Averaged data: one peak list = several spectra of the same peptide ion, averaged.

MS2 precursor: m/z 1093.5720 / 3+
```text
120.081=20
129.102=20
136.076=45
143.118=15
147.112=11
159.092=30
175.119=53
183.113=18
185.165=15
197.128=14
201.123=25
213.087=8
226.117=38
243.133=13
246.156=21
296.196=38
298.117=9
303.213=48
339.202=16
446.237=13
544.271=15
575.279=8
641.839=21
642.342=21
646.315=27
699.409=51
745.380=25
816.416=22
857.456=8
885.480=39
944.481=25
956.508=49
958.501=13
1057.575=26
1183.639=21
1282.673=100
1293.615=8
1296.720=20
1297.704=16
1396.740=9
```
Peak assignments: imm(W) 159.09 | y1 175.12 | b2-H2O 183.11 | b2 201.12 | b3-H2O 296.20 | y2 303.21 | y6 699.41 | y8 885.48 | y9 956.51 | y11 1183.64 | y12 1296.72 | y12 isotope 1297.70
Top hit: VTLWQGLADQSNLN(deam)GVDAVINLAGEPIADKR - medium, 70%; alternatively VTLWQGLADQSN(deam)LNGVDAVINLAGEPIADKR - very low, 15%
The site of the modification is ambiguous.
Organism: Escherichia coli

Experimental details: The sample material stems from Escherichia coli. Peptide fragmentation: HCD.